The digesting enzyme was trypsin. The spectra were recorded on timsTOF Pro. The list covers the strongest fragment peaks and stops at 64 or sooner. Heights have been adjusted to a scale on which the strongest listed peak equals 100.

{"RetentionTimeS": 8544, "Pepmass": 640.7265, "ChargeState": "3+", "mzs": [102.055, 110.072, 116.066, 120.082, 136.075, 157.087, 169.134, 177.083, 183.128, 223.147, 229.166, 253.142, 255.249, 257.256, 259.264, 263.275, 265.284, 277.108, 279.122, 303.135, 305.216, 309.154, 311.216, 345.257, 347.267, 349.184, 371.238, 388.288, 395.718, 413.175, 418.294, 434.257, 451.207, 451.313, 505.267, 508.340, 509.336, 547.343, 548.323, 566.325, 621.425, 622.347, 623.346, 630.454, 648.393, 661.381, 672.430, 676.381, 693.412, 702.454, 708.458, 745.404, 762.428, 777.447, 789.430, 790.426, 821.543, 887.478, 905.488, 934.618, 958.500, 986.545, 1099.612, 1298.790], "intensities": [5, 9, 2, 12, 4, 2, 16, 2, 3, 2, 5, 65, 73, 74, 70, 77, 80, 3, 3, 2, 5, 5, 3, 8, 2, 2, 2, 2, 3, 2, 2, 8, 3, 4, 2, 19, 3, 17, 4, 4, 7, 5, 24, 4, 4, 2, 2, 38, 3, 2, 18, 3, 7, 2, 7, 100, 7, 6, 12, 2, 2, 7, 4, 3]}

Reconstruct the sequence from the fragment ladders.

The precursor ion at m/z 640.7265 carries charge 3+, so its neutral mass is 1919.158 Da.

y series, reading in from the C-terminus, initial value water plus a proton (19.018):
y2 508.340: +489.322 = a gap that could be G + K(+304.21)
y3 621.425: +113.085 = L/I
y4 708.458: +87.033 = S
y5 821.543: +113.085 = L/I
y6 934.618: +113.075 = L/I
MH+ - last y ion: 985.55 = an unassigned stretch

b ladder (N-terminus first), start = proton (1.007):
b1 434.257: +433.250 = E with the terminal +304.21
b2 547.343: +113.086 = L/I
b3 676.381: +129.038 = E
b4 790.426: +114.045 = N
b5 887.478: +97.052 = P
b6 986.545: +99.067 = V

Reading, N- to C-terminus: (tmtpro)-ELENPVLLSL<489.322> (unresolved stretches are given as masses). L stands for leucine or isoleucine, which have the same mass.

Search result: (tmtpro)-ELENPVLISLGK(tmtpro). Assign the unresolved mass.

489.322 Da is GK(tmtpro), whose residues add up to 489.324.
The peptide's calculated mass is 1919.159 Da.

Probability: 0.99
Fragment assignments: imm E (102.055), tag ion (305.216), y3(2+) (311.216), b1 (434.257), y2 (508.340), b2 (547.343), y3 (621.425), a3 (648.393), b3 (676.381), y4 (708.458), a4 (762.428), b4 (790.426), y5 (821.543), b5 (887.478), y6 (934.618), b6 (986.545)